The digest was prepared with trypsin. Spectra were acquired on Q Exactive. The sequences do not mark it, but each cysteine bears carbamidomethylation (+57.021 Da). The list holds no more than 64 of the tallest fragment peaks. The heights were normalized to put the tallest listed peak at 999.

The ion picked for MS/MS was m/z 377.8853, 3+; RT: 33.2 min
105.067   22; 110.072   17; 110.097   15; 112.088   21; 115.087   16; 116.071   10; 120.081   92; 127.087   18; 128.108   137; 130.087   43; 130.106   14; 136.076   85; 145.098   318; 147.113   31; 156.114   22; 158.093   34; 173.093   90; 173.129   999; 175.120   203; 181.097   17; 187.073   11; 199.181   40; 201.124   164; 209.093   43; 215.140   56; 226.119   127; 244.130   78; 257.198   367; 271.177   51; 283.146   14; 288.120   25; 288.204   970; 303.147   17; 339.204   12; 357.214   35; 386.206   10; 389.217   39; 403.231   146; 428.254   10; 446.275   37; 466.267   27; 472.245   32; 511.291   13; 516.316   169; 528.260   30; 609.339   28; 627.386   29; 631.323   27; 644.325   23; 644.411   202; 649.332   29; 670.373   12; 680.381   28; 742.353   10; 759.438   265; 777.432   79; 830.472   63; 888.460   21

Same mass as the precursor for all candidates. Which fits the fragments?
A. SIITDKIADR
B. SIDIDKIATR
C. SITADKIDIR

It's C: SITADKIDIR. Series b and y, matched ions: 4 for A, 3 for B and 9 for C.

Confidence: near certain, 99%
Ion assignments: 175.120 -> y1; 288.204 -> y2; 403.231 -> y3; 516.316 -> y4; 644.411 -> y5; 759.438 -> y6; 830.472 -> y7; 466.267 -> y8++; 201.124 -> b2; 158.093 -> y1-NH3; 271.177 -> y2-NH3; 386.206 -> y3-NH3; 627.386 -> y5-NH3; 173.129 -> a2; 145.098 -> int TA-CO; 173.093 -> int TA; 187.073 -> int AD; 215.140 -> int IT; 244.130 -> int DK; 288.120 -> int TAD; 357.214 -> int DKI; 428.254 -> int ADKI; 472.245 -> int DKID; 112.088 -> immonium R-NH3